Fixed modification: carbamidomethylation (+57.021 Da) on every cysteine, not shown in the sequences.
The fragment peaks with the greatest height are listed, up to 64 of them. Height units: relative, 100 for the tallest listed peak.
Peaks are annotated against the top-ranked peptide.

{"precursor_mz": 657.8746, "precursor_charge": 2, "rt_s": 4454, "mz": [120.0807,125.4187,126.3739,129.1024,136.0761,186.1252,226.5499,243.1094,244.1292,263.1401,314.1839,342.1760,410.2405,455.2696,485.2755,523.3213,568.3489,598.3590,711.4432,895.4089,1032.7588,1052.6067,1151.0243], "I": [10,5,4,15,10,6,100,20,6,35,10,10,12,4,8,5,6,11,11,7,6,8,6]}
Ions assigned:
m/z 263.1401: y2+ +PF
m/z 243.1094: b3+ +GAN
m/z 342.1760: b4+ +V
m/z 455.2696: b5+ +L
m/z 568.3489: b6+ +L
m/z 1052.6067: b10+
m/z 314.1839: a4+
m/z 485.2755: int. LDKQ
m/z 120.0807: immonium F
First choice: GANVLLLDKQPF [fairly high, 90%]
Chemical formula: C61H99N15O17
Monoisotopic mass: 1313.7343 Da
Error: +0.2 ppm
Intensity explained: 35%
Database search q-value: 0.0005
Termini: one end was not made by the enzyme
Order taken from the database: G1-N3, L7-Q10, P11-F12

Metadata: Material from Fomitopsis pinicola was analysed. Protein cleavage by trypsin. What were the spectra measured on? Orbitrap Exploris 480.